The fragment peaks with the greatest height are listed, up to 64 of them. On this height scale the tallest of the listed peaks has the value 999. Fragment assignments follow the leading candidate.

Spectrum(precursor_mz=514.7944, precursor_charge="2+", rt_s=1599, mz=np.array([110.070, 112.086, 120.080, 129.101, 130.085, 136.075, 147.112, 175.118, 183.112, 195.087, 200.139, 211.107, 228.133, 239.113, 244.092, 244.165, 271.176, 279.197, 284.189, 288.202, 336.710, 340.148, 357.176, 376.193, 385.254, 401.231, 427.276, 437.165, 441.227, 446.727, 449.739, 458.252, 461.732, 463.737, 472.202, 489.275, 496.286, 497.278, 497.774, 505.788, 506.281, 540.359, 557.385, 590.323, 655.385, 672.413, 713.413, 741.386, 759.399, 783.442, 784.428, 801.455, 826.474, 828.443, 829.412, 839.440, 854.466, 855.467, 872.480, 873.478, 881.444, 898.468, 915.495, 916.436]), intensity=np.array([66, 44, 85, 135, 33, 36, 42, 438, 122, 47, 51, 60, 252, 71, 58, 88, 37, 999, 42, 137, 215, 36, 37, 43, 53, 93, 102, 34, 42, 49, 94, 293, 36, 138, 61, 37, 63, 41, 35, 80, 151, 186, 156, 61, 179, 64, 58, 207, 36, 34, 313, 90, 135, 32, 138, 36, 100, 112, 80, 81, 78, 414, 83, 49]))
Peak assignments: 112.09 -> R-NH3 immonium | 175.12 -> y1 | 200.14 -> a2 | 211.11 -> b2-NH3 | 228.13 -> b2 | 244.09 -> int. NE | 271.18 -> y2-NH3 | 279.20 -> y4^2 | 288.20 -> y2 | 336.71 -> y5^2 | 340.15 -> b3-NH3 | 357.18 -> b3 | 401.23 -> y6^2 | 427.28 -> y3-NH3 | 449.74 -> y7-NH3^2 | 458.25 -> y7^2 | 472.20 -> b4 | 505.79 -> precursor-H2O^2 | 506.28 -> precursor-NH3^2 | 540.36 -> y4-NH3 | 557.39 -> y4 | 655.39 -> y5-NH3 | 672.41 -> y5 | 741.39 -> b6 | 783.44 -> y6-H2O | 784.43 -> y6-NH3 | 801.46 -> y6 | 826.47 -> a7 | 854.47 -> b7 | 898.47 -> y7-NH3 | 915.50 -> y7
Proposed peptide: LNEDLRIR
Certainty: 99%
Mods: none
Formula: C43H77N15O14
Theoretical neutral mass: 1027.5774 Da
Organism: Flavobacterium johnsoniae

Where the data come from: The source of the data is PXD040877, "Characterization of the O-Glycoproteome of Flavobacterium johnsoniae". organism=Flavobacterium johnsoniae UW101. The sample: strain: UW101; extract: SDS-PAGE gel bands, trypsin digest. The digestion used trypsin. Acquisition was done on Orbitrap Fusion Lumos.